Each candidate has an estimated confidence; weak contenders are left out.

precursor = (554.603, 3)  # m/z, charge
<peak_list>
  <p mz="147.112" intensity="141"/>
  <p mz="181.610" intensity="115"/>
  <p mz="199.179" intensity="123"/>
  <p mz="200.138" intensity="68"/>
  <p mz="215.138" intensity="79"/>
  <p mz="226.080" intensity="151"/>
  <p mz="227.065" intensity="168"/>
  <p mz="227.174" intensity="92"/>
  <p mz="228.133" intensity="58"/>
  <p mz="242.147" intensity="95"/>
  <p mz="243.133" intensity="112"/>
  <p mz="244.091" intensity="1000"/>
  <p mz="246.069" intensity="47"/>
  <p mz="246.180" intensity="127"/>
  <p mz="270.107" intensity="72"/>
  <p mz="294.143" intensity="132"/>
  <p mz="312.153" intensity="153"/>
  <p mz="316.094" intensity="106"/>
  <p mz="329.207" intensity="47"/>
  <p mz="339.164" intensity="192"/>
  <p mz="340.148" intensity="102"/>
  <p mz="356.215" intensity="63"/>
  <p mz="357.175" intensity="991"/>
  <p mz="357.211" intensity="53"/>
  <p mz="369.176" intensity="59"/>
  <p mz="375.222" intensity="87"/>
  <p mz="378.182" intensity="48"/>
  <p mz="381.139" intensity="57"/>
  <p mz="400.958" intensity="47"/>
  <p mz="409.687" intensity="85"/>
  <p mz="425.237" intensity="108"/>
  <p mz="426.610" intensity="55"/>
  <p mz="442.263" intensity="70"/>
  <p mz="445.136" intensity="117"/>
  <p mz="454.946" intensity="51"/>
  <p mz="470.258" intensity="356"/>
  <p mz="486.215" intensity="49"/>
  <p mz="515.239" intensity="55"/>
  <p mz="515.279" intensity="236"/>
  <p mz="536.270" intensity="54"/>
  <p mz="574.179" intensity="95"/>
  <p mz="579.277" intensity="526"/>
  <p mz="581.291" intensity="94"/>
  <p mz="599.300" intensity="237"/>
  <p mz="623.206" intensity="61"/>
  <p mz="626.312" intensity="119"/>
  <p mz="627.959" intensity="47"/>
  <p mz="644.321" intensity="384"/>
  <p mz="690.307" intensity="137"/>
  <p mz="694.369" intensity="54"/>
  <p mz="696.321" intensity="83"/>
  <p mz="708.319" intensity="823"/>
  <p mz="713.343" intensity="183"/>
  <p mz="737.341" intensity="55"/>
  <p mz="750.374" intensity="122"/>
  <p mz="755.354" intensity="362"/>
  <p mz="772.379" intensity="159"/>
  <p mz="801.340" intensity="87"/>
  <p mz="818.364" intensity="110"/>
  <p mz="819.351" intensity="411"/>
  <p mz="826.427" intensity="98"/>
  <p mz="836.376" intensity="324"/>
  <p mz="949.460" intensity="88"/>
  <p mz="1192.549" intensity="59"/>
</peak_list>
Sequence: DQLLENLQEGM(+15.99)EVK [0.99]
Modifications: oxidation on M11 | Elemental formula: C69H116N18O27S | Calculated mass: 1660.7978 Da | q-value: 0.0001 | Neutral mass: 1660.787 Da
Annotation:
m/z 147.112: y1 +K
m/z 246.180: y2 +V
m/z 375.222: y3 +E
m/z 579.277: y5 +GM(+15.99)
m/z 708.319: y6 +E
m/z 836.376: y7 +Q
m/z 949.460: y8 +L
m/z 1192.549: y10 +EN
m/z 244.091: b2 +DQ
m/z 357.175: b3 +L
m/z 470.258: b4 +L
m/z 599.300: b5 +E
m/z 713.343: b6 +N
m/z 826.427: b7 +L
m/z 357.211: y3-H2O
m/z 515.279: y5-CH4SO
m/z 644.321: y6-CH4SO
m/z 690.307: y6-H2O
m/z 772.379: y7-CH4SO
m/z 818.364: y7-H2O
m/z 819.351: y7-NH3
m/z 409.687: y7-H2O++
m/z 226.080: b2-H2O
m/z 227.065: b2-NH3
m/z 339.164: b3-H2O
m/z 340.148: b3-NH3
m/z 581.291: b5-H2O
m/z 696.321: b6-NH3
m/z 442.263: a4
m/z 199.179: internal LL-CO
m/z 200.138: internal NL-CO
m/z 215.138: internal LE-CO
m/z 227.174: internal LL
m/z 228.133: internal NL
m/z 242.147: internal QL
m/z 243.133: internal LE
m/z 356.215: internal LLE

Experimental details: The protease here was trypsin. Acquisition details: instrument Orbitrap Fusion Lumos, fragmentation HCD.